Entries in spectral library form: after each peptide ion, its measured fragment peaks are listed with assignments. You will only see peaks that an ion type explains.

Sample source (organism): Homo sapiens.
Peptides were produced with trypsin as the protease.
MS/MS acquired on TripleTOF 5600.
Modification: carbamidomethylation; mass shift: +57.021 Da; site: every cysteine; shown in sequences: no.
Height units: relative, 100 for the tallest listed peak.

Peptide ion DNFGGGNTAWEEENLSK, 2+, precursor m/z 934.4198
230.077, 100.0 "b2"
719.360, 64.6 "y6"
1034.487, 61.1 "y8"
120.078, 56.8 "F immonium"
590.322, 42.5 "y5"
1377.663, 42.5 "y12"
848.416, 38.1 "y7"
1491.710, 38.1 "y14"
461.266, 34.4 "y4"
202.079, 34.0 "a2"
819.881, 28.4 "y15++"
1474.643, 26.4 "y14-NH3"
234.148, 24.0 "y2"
1105.521, 24.0 "y9"
377.145, 23.7 "b3"
213.054, 22.6 "b2-NH3"
ID confidence: 99%